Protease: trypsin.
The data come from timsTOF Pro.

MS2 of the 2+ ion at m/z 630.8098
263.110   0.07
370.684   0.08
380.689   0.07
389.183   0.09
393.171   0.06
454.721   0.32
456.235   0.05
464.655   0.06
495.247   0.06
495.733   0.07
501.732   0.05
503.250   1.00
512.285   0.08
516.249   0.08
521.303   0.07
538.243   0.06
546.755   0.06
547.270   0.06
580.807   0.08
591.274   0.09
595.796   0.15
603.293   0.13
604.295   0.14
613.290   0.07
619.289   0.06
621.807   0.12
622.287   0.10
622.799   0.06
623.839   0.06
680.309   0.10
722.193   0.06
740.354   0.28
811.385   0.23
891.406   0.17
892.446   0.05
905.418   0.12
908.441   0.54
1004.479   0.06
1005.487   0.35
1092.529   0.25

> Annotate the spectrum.
603.293	y5+
740.354	y6+ +H
370.684	y6++
811.385	y7+ +A
908.441	y8+ +P
454.721	y8++
1005.487	y9+ +P
503.250	y9++
1092.529	y10+ +S
546.755	y10++
891.406	y8-NH3+
538.243	y10-NH3++
621.807	p-H2O++
622.287	p-NH3++

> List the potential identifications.
  APSPPAHSGFHR: 99%

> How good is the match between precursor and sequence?
theoretical_mz=630.8153; error=-8.6 ppm.

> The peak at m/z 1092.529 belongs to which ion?
Peak at m/z 1092.529, assigned y10+: the last 10 residues (SPPAHSGFHR), charge 1+.

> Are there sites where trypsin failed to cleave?
No, none.

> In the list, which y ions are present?
y5, y6, y7, y8, y9 and y10.